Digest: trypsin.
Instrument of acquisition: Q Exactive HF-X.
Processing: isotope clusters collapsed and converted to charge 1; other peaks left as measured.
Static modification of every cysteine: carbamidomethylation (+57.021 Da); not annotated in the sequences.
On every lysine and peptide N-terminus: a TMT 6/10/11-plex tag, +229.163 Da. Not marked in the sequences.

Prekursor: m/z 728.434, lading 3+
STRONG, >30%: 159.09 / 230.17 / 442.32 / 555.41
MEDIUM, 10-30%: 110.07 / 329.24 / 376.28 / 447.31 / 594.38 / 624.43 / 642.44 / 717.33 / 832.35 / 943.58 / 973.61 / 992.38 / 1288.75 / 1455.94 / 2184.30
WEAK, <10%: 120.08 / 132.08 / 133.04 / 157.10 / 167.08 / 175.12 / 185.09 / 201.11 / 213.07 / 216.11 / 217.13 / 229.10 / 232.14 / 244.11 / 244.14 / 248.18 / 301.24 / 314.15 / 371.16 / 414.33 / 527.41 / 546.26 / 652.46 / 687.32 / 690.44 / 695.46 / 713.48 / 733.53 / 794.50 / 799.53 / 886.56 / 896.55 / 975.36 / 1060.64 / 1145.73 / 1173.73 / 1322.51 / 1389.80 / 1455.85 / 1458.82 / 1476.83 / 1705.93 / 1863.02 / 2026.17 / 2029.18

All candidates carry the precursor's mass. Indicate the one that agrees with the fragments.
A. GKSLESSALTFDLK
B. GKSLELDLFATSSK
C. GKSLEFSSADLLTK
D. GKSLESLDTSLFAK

Answer: D (GKSLESLDTSLFAK).

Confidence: 99%
Explained peaks: [(120.08, "immonium F"), (230.17, "whole tag"), (376.28, "y1"), (447.31, "y2"), (594.38, "y3"), (690.44, "y4-NH3"), (713.48, "b3-H2O"), (794.50, "y5"), (973.61, "b5"), (1060.64, "b6"), (1145.73, "a7"), (1173.73, "b7"), (1288.75, "b8"), (1389.80, "b9"), (1458.82, "b10-H2O"), (1476.83, "b10")]